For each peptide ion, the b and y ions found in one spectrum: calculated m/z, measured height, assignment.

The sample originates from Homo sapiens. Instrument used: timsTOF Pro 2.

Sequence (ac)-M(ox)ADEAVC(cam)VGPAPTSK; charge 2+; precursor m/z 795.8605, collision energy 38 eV
335.193 <14> = y3
432.245 <70> = y4
600.335 <65> = y6
657.357 <100> = y7
756.425 <29> = y8
916.456 <76> = y9
1015.524 <37> = y10
1086.561 <44> = y11

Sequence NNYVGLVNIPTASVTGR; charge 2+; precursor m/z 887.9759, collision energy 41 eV
392.156 <72> = b3
432.257 <100> = y4
491.225 <71> = b4
519.289 <39> = y5
661.330 <67> = b6
788.426 <95> = y8
874.442 <47> = b8
901.510 <48> = y9
987.526 <83> = b9
1015.553 <92> = y10
1227.706 <32> = y12
1256.663 <44> = b12
1284.727 <28> = y13
1383.795 <45> = y14

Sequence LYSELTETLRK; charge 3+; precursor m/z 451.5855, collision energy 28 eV
416.298 <76> = y3
517.346 <68> = y4
538.801 <79> = y9(2+)
620.333 <100> = y10(2+)
646.388 <83> = y5
747.436 <63> = y6
860.520 <73> = y7
989.563 <83> = y8
1076.595 <48> = y9

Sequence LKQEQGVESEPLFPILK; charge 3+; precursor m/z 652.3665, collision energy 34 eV
260.197 <68> = y2
370.245 <46> = b3
373.281 <55> = y3
392.222 <51> = b7(2+)
414.273 <54> = y7(2+)
456.743 <44> = b8(2+)
470.334 <82> = y4
499.287 <45> = b4
586.832 <32> = y10(2+)
613.307 <85> = b11(2+)
617.402 <62> = y5
627.346 <73> = b5
684.367 <22> = b6
730.486 <80> = y6
743.383 <52> = b13(2+)
783.436 <38> = b7
827.539 <100> = y7
912.479 <45> = b8
956.582 <43> = y8
999.511 <40> = b9
1043.614 <33> = y9
1128.553 <17> = b10
1172.656 <14> = y10

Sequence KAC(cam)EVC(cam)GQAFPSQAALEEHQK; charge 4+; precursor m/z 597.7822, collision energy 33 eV
275.171 <22> = y2
335.661 <10> = y5(2+)
360.170 <26> = b3
374.659 <26> = b6(2+)
392.203 <33> = y6(2+)
412.230 <26> = y3
489.213 <65> = b4
502.718 <39> = b9(2+)
527.270 <25> = y9(2+)
541.273 <38> = y4
570.786 <23> = y10(2+)
588.281 <41> = b5
619.312 <100> = y11(2+)
670.315 <32> = y5
692.846 <38> = y12(2+)
728.365 <29> = y13(2+)
748.312 <37> = b6
783.400 <19> = y6
805.333 <29> = b7
854.437 <45> = y7
925.474 <16> = y8
933.392 <15> = b8
1004.429 <28> = b9
1053.532 <15> = y9
1140.564 <20> = y10
1151.497 <18> = b10
1237.617 <12> = y11